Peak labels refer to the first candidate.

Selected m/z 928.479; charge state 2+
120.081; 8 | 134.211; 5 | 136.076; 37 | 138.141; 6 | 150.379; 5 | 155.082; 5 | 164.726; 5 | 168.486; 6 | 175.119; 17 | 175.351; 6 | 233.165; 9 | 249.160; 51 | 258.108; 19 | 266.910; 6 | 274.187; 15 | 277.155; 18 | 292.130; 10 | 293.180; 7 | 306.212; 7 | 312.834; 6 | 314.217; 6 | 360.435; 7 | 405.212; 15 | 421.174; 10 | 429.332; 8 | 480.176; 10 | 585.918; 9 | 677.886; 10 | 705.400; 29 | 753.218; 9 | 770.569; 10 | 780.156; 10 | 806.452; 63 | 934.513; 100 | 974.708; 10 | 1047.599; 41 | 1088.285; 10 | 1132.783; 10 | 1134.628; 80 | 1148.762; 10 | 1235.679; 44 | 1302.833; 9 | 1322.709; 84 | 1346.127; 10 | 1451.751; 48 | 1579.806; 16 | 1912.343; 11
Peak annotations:
175.12 y1
274.19 y2
705.40 y6
806.45 y7
934.51 y8
1047.60 y9
1134.63 y10
1235.68 y11
1322.71 y12
1451.75 y13
1579.81 y14
277.16 b2
405.21 b3
249.16 a2
258.11 QE internal
292.13 YQ internal
421.17 YQE internal
120.08 immonium F
136.08 immonium Y
Potential peptides:
* LYQESTSLQTGNLFVR - 99%
Bonds covered: 11 of 15
Protein: SD-repeat containing protein B domain-containing protein (THSYN_24390, A0A2K8UDV8)
Organism: Candidatus Thiodictyon
Neutral mass: 1854.943 Da
Order not shown by the fragments: L1-Y2, G11-F14

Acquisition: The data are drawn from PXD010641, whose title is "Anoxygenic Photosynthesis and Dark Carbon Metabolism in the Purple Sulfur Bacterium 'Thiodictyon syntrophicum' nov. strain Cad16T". The biological material was derived from Candidatus Thiodictyon syntrophicum str. Cad16. Recorded for this sample: strain: Cad16T; genome: GCA_002813775.1; material: cells from in situ dialysis bag culture; medium: autotrophic Pfennig's medium II; setting: Lake Cadagno chemocline, in situ. Enzyme: trypsin. Spectra were recorded on Q Exactive using HCD fragmentation.